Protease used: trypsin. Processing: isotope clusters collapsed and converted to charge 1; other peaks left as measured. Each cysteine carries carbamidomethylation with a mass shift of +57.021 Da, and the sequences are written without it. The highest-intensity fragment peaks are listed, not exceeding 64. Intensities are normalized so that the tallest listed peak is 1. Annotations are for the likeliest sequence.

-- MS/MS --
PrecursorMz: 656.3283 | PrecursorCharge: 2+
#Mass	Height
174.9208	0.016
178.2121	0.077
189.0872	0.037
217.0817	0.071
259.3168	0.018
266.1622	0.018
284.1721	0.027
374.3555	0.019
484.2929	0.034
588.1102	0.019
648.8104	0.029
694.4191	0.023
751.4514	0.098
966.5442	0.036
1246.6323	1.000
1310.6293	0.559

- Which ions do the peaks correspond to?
  189.0872 → a2+
217.0817 → b2+
266.1622 → y2-H2O+
284.1721 → y2+
484.2929 → y4+
694.4191 → y6+
751.4514 → y7+
966.5442 → y9+

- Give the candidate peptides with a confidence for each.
  SEESQGPITVHK (0.99)

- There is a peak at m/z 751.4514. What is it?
  At m/z 751.4514 the ion is y7+, which denotes the last 7 residues (GPITVHK), charge 1+.